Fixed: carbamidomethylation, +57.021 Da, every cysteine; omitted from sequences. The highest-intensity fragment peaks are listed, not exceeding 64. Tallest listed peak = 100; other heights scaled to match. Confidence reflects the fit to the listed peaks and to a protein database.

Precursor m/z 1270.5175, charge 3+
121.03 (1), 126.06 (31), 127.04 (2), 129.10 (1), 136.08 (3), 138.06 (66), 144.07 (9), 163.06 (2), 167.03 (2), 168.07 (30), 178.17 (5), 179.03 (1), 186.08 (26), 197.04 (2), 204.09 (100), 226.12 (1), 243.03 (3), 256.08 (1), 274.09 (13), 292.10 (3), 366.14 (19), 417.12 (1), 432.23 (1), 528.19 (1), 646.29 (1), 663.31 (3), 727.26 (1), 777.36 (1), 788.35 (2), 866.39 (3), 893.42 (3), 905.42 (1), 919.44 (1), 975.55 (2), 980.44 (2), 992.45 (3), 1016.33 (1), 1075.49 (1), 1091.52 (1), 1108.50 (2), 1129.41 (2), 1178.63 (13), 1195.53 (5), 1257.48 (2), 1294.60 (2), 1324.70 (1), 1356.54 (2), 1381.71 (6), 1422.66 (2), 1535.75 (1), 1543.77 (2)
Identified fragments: none
Ranked matches: unidentified

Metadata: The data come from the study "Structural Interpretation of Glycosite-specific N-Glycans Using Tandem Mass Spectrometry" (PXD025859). Recorded for this sample: organism: Mus musculus; material: brain; treatment: untreated; extract: C18 desalting, MAX then HILIC glycopeptide enrichment. Proteolysis was carried out with trypsin. Acquisition details: instrument Orbitrap Fusion Lumos, fragmentation HCD.